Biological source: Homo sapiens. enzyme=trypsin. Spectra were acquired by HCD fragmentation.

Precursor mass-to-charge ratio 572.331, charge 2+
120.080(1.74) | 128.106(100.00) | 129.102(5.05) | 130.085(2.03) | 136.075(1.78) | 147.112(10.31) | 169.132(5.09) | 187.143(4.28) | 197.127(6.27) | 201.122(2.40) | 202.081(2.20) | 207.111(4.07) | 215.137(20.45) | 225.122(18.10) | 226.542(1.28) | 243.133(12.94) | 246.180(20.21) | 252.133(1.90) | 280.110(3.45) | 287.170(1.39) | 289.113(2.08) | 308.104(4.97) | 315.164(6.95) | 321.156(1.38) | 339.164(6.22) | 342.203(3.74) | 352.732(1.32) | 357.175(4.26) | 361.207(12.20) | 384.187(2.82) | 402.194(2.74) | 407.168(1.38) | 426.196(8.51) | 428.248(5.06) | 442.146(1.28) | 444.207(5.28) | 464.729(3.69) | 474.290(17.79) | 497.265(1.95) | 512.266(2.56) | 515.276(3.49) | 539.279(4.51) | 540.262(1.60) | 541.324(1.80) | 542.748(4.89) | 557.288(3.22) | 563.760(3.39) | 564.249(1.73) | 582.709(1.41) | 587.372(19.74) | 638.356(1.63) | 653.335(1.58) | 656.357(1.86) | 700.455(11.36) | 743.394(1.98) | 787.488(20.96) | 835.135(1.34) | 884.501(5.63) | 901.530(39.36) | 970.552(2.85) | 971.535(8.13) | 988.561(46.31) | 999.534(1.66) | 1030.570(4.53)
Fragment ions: 128.106 a1; 129.102 y1-H2O; 130.085 y1-NH3; 147.112 y1; 201.122 internal SL; 202.081 internal SN; 215.137 a2; 225.122 b2-H2O; 243.133 b2; 246.180 y2; 289.113 internal SNS; 315.164 internal NSL; 339.164 b3-H2O; 342.203 internal ILD; 357.175 b3; 361.207 y3; 402.194 internal SNSL; 426.196 b4-H2O; 428.248 internal NSLI; 444.207 b4; 474.290 y4; 539.279 b5-H2O; 540.262 b5-NH3; 557.288 b5; 587.372 y5; 700.455 y6; 787.488 y7; 884.501 y8-NH3; 901.530 y8; 970.552 y9-H2O; 971.535 y9-NH3; 988.561 y9
Leading candidate: [Acetyl]-ISNSLILDVK
Conf.: 99%
Chemical formula: C51H90N12O17; Calculated monoisotopic mass: 1142.6547 Da; Bond coverage: 9 of 9; Protein's organism: Homo sapiens; Neutral mass: 1142.647 Da; Order not shown by the fragments: none